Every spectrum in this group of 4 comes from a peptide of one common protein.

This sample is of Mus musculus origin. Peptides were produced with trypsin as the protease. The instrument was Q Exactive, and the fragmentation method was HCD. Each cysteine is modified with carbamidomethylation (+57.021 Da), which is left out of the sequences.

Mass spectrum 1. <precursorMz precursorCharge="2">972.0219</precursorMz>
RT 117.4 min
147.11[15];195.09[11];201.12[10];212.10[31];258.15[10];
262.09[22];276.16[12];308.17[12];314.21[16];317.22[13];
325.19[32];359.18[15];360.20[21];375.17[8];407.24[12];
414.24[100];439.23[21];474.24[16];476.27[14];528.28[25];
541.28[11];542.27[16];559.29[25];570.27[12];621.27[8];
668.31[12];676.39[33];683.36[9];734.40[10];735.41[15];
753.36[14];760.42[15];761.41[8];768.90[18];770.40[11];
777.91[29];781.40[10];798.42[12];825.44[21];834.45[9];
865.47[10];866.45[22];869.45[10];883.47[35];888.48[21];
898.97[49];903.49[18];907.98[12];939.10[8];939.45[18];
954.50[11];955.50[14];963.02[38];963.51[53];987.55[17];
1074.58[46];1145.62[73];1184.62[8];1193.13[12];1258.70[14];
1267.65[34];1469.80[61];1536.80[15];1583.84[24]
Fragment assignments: y1 +K = 147.11; y2 +E = 276.16; y4 +SI = 476.27; y6 +SL = 676.39; y14 = 1536.80; y14++ = 768.90; y17++ +GLV = 903.49; b2 +HG = 195.09; b3 +L = 308.17; b4 +V = 407.24; b12 = 1267.65; b15++ +SLS = 777.91; b16++ +I = 834.45; b17++ +E = 898.97; y2-H2O = 258.15; b16-H2O++ = 825.44; parent-H2O++ = 963.02; parent-NH3++ = 963.51; LSI internal = 314.21
Potential peptides:
1) HGLVNAGYRAIDSLSIEK | very strong, 99%

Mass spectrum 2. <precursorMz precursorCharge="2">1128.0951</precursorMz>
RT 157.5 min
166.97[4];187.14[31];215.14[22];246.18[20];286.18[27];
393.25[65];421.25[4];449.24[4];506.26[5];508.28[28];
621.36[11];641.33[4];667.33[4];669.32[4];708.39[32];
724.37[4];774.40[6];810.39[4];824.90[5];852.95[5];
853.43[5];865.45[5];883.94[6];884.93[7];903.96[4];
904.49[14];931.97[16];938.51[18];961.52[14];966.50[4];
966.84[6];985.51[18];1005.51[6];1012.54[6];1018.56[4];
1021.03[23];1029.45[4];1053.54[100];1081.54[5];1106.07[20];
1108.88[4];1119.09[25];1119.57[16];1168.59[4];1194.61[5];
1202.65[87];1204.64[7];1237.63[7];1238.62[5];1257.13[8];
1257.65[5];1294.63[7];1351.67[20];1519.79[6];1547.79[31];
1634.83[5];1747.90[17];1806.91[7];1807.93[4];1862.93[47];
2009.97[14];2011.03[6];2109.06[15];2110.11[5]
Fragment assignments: y2 +VK = 246.18; y3 +F = 393.25; y4 +D = 508.28; y5 +L = 621.36; y6 +S = 708.39; y9 +GPV = 961.52; y10 +G = 1018.56; y12 +PS = 1202.65; y17++ = 903.96; y18++ +Y = 985.51; y19++ +A = 1021.03; b2 +TI = 215.14; b3 +A = 286.18; b4 +Y = 449.24; b5 +G = 506.26; b6 +Y = 669.32; b8 +IR = 938.51; b9 +D = 1053.54; b11 +PS = 1237.63; b12 +G = 1294.63; b13 +G = 1351.67; b15 +PV = 1547.79; b15++ = 774.40; b16 +S = 1634.83; b17 +L = 1747.90; b18 +D = 1862.93; b18++ = 931.97; b19 +F = 2009.97; b19++ = 1005.51; b20 +V = 2109.06; b13-H2O++ = 667.33; b17-H2O++ = 865.45; a2 = 187.14; a4 = 421.25; a6 = 641.33; a15 = 1519.79; parent-H2O++ = 1119.09; parent-NH3++ = 1119.57
Potential peptides:
1) TIAYGYIRDPSGGPVSLDFVK | very strong, 99%

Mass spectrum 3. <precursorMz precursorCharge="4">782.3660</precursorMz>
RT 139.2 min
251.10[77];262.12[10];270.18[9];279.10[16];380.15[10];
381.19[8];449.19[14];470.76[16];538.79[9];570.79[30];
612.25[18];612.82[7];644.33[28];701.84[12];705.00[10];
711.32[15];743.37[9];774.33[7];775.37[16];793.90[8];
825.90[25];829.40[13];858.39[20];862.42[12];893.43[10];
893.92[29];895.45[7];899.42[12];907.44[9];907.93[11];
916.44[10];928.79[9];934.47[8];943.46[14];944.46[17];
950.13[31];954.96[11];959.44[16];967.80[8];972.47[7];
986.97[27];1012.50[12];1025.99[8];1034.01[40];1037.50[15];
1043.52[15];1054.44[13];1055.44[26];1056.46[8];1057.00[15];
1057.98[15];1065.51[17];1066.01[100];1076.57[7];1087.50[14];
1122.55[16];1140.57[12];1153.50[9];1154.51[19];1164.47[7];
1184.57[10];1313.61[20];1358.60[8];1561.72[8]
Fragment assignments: y8 = 1043.52; y9 +P = 1140.57; y9++ = 570.79; y10++ +F = 644.33; y11++ +D = 701.84; y12++ +F = 775.37; y13++ +T = 825.90; y14++ +Y = 907.44; y17++ +GDE = 1057.98; y22+++ = 916.44; y23+++ +T = 950.13; b2 +DY = 279.10; b3 +T = 380.15; b7 = 899.42; b8 +L = 1012.50; b10 +GD = 1184.57; b11 +E = 1313.61; y9-CH4SO = 1076.57; y9-CH4SO++ = 538.79; y12-CH4SO++ = 743.37; y13-CH4SO++ = 793.90; a2 = 251.10
Potential peptides:
1) DYTYSRLLGDEYTFDFPPHHHM(+15.99)IQK | very strong, 99%

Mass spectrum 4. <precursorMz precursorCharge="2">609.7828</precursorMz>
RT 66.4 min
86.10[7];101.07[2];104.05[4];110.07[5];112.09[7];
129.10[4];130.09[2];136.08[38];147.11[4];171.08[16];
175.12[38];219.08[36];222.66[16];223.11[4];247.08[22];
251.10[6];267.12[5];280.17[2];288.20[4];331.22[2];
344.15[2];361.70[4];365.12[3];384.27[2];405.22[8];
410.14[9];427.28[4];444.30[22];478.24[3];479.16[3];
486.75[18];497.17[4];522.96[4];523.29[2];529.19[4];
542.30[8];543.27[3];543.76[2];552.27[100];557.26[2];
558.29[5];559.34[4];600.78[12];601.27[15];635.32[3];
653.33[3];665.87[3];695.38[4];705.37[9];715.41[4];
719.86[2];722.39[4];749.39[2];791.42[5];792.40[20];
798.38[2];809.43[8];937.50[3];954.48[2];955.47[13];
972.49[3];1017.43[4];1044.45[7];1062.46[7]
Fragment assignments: y1 +R = 175.12; y2 +R = 331.22; y3 +I = 444.30; y4 +D = 559.34; y4++ = 280.17; y5 +Y = 722.39; y5++ = 361.70; y6 +S = 809.43; y6++ = 405.22; y7 +Y = 972.49; y7++ = 486.75; y8++ +M = 552.27; b2 +DM = 247.08; b3 +Y = 410.14; b4 +S = 497.17; b8 = 1044.45; y3-NH3 = 427.28; y4-NH3 = 542.30; y5-NH3 = 705.37; y6-H2O = 791.42; y6-NH3 = 792.40; y7-H2O = 954.48; y7-NH3 = 955.47; y7-NH3++ = 478.24; y8-H2O++ = 543.27; y8-NH3++ = 543.76; b4-H2O = 479.16; a2 = 219.08; parent-H2O++ = 600.78; parent-NH3++ = 601.27; YS-CO internal = 223.11; YS internal = 251.10; YSYD internal = 529.19; imm L/I = 86.10; imm M = 104.05; imm R-NH3 = 112.09; imm Y = 136.08
Potential peptides:
1) DMYSYDIRR | very strong, 99%

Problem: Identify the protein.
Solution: Sarcosine dehydrogenase, mitochondrial (Sardh, Q99LB7).

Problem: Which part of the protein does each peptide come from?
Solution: DMYSYDIRR (437-445), DYTYSRLLGDEYTFDFPPHHHMIQK (536-560), HGLVNAGYRAIDSLSIEK (759-776), TIAYGYIRDPSGGPVSLDFVK (865-885).

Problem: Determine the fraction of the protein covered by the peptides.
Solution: Residues covered: 73; residues in the protein: 919; coverage: 8%.